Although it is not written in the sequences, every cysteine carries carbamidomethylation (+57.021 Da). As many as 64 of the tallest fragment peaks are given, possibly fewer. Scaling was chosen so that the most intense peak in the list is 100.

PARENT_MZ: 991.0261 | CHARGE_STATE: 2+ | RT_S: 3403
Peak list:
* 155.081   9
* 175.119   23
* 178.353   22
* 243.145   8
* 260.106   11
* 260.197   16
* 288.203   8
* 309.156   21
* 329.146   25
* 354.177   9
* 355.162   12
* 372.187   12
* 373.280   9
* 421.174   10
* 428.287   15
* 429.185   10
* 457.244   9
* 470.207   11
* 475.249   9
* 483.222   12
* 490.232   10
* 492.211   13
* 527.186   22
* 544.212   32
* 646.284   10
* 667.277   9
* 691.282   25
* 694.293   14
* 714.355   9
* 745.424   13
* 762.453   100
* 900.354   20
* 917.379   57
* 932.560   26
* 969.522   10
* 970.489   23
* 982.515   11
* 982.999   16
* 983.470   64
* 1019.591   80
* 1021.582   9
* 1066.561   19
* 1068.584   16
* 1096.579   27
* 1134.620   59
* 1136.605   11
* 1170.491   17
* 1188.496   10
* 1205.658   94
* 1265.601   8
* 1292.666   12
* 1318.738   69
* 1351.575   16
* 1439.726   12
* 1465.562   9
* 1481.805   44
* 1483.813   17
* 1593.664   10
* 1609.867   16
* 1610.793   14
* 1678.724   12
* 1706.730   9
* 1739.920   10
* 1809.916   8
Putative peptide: [+43.0058]-KAEQYLADSGIPYTIIR
Chance of being right: 0.50
Competing matches: K[+43.0058]AEQYLADSGIPYTIIR - 0.35
The doubt is over which residue is modified.
Peak annotations, taking the likeliest candidate:
175.12 y1
288.20 y2
762.45 y6
932.56 y8
1019.59 y9
1134.62 y10
1205.66 y11
1318.74 y12
1481.81 y13
1609.87 y14
243.15 b2
372.19 b3
745.42 y6-NH3
354.18 b3-H2O
355.16 b3-NH3
483.22 b4-NH3
646.28 b5-NH3
982.52 prec-NH3++
329.15 int(AEQ)
421.17 int(EQY)
492.21 int(AEQY)

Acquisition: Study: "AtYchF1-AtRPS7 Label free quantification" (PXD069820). The analysed material came from Arabidopsis thaliana. Total protein from 11-day-old whole seedlings, chloroform-methanol precipitation, urea lysis, DTT/iodoacetamide, overnight tryptic digestion, C18 desalting; label-free LC-MS/MS on an Orbitrap Fusion Lumos. The sample: material: whole seedlings; time: 11 days old. Digestion protease: trypsin. MS instrument: Orbitrap Fusion Lumos | fragmentation: HCD.